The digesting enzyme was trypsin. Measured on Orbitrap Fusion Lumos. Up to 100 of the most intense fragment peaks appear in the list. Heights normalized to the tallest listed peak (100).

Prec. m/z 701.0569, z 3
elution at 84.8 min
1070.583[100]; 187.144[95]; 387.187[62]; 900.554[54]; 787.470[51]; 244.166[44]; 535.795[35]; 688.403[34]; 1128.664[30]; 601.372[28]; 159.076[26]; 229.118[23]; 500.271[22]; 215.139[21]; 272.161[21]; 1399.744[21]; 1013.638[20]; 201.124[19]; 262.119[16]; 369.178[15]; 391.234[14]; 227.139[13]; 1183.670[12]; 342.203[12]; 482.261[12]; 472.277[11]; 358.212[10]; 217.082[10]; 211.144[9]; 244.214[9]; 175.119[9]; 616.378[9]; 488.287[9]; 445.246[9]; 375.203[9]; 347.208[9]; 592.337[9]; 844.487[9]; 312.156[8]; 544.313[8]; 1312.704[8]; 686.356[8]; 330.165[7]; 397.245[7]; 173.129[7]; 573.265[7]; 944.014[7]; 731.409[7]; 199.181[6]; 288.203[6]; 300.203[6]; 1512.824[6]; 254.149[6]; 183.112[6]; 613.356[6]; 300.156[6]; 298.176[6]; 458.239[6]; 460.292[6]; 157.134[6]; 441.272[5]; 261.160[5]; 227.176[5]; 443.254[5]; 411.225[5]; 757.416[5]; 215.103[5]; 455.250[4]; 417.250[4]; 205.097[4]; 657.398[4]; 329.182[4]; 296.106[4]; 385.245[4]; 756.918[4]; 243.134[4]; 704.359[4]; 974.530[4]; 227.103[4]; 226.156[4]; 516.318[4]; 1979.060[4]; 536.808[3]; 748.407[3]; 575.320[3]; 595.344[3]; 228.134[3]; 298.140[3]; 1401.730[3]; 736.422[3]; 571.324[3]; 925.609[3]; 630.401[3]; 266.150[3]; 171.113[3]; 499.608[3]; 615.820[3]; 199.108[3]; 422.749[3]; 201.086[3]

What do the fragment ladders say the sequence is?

At charge 3+, a precursor m/z of 701.0569 gives a neutral mass of 2100.149 Da.

y ions read from the C-terminal end; the starting point is water plus a proton (19.018):
y1 175.119: +156.101 = R
y2 288.203: +113.084 = L/I
y3 417.250: +129.047 = E
y4 488.287: +71.037 = A
y5 616.378: +128.091 = K
y6 731.409: +115.031 = D
y7 844.487: +113.078 = L/I
y9 1070.583: +226.096 = a mass that would fit E + P
y10 1183.670: +113.087 = L/I
y11 1312.704: +129.034 = E
y12 1399.744: +87.040 = S
y13 1512.824: +113.080 = L/I
Final y -> MH+: 588.33 = a stretch that the mass alone does not identify

Stepping through the b ions from the N-terminus, beginning from a proton (1.007):
b2 215.139: +214.132 = a mass that would fit L/I + T
b3 272.161: +57.022 = G
b4 329.182: +57.021 = G

Joining the ladders at b 329.182 and y 1512.824: 260.16 = a mass that would fit F + L/I

These singly charged ions give only part of the sequence: <214.132>GG<260.16>LSEL<226.096>LDKAELR. Each L may be isoleucine.

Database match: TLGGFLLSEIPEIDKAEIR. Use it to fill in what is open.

The gap of 214.132 is TL, calculated 214.132.
The gap of 260.16 is FL, calculated 260.152.
The gap of 226.096 is PE, calculated 226.095.
Peptide mass: 2100.147 Da (calculated).

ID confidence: high, 99%
Matched peaks: 175.12 is y1, 187.14 is a2, 215.14 is b2, 228.13 is int LGG, 244.17 is a3, 254.15 is b3-H2O, 262.12 is int GGF, 272.16 is b3, 288.20 is y2, 312.16 is int LSE-H2O, 329.18 is b4, 330.17 is int LSE, 375.20 is int LGGF, 417.25 is y3, 422.75 is y7++, 458.24 is b5-H2O, 488.29 is y4, 535.80 is y9++, 571.32 is b6-H2O, 592.34 is y10++, 616.38 is y5, 731.41 is y6, 748.41 is y13-NH3++, 756.92 is y13++, 757.42 is y13++ iso1, 844.49 is y7, 944.01 is y17++, 1070.58 is y9, 1183.67 is y10, 1312.70 is y11, 1399.74 is y12, 1512.82 is y13
Probably co-isolated: SAIDIIVSPLFPK, 2+, precursor 700.41. Ions: 159.08 is b2, 387.19 is b4, 391.23 is y3, 500.27 is b5, 601.37 is y5, 613.36 is b6, 688.40 is y6, 787.47 is y7, 900.55 is y8, 1013.64 is y9, 1128.66 is y10